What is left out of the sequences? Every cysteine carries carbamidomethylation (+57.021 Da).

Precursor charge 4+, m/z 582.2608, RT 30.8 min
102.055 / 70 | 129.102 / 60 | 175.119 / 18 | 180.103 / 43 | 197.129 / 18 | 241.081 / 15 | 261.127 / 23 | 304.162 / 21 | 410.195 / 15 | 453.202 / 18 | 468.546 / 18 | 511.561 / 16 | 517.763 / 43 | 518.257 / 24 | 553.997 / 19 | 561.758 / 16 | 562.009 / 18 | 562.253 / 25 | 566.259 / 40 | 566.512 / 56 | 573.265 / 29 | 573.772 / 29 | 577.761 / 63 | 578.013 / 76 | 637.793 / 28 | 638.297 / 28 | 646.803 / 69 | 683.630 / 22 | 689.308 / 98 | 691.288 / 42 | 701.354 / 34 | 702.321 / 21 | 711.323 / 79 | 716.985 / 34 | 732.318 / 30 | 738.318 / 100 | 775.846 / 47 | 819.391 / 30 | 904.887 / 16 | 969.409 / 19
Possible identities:
#1 IM[Oxidation]KEEEEEEESKKEEEER	99%
Modified residues: oxidation on M2; Elemental formula: C93H152N24O43S; Calculated mass: 2325.0166 Da; Mass error: -1.1 ppm; Explained intensity: 74%
Fragment assignments: 102.055 E immonium | 175.119 y1 | 197.129 b2-CH4SO | 261.127 b2 | 304.162 y2 | 410.195 y6^2 | 453.202 b7^2 | 517.763 y8^2 | 562.253 y4 | 566.259 precursor-CH4SO^4 | 566.512 precursor-CH4SO^4 M+1 | 573.772 y9-NH3^2 | 577.761 precursor-H2O^4 | 578.013 precursor-H2O^4 M+1 | 637.793 y10-H2O^2 | 638.297 y10-H2O^2 M+1 | 646.803 y10^2 | 689.308 y16^3 | 691.288 y5 | 702.321 y11-H2O^2 | 711.323 y11^2 | 738.318 y17^3 | 775.846 y12^2 | 819.391 y6 | 904.887 y14^2 | 969.409 y15^2

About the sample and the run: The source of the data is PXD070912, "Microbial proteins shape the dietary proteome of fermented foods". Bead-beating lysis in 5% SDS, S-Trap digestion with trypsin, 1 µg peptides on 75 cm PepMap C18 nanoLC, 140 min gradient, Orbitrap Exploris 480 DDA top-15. Conditions of this sample: material: tempeh; extract: SDS lysate, S-Trap tryptic peptides. Proteolysis: trypsin. The peptide ions were fragmented by HCD; the mass spectrometer was Orbitrap Exploris 480.